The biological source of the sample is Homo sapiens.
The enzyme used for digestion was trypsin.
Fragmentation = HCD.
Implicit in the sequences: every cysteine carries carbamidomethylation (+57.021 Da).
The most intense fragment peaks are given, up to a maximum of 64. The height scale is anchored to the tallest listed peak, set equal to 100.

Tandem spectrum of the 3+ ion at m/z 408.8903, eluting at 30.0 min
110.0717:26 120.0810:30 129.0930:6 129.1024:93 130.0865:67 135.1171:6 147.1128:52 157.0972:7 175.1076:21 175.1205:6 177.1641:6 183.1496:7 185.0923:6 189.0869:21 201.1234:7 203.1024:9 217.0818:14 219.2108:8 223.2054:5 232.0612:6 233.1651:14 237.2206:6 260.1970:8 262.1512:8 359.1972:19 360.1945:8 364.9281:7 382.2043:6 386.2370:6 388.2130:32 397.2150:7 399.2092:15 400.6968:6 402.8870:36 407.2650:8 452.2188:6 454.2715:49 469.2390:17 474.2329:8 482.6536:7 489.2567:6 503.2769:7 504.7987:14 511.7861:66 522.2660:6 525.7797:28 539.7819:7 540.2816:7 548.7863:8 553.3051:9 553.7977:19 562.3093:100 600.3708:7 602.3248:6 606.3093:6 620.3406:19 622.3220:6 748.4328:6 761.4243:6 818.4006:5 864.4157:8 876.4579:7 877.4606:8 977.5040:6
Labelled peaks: y(1) = 147.1128, y(2) = 260.1970, y(3) = 407.2650, y(7)(2+) = 454.2715, y(8)(2+) = 511.7861, y(9)(2+) = 562.3093, b(2) = 203.1024, b(4) = 474.2329, b(5) = 602.3248, b(7) = 818.4006, b(9)(2+) = 539.7819, y(1)-H2O = 129.1024, y(1)-NH3 = 130.0865, y(5)-NH3 = 606.3093, y(8)-NH3(2+) = 503.2769, y(9)-H2O(2+) = 553.3051, y(9)-NH3(2+) = 553.7977, b(2)-H2O = 185.0923, b(7)-H2O(2+) = 400.6968, a(2) = 175.1076, prec-H2O(3+) = 402.8870, int(TD-CO) = 189.0869, int(TD) = 217.0818, imm. F = 120.0810, b(9)(2+) 13C = 540.2816
First choice: TTDRKSEFLK [0.99]
Theoretical neutral mass: 1223.6510 Da; Precursor error: -1.6 ppm; Explained intensity: 63%; Bond coverage: 8 of 9; Stretches of unproven order: S6-E7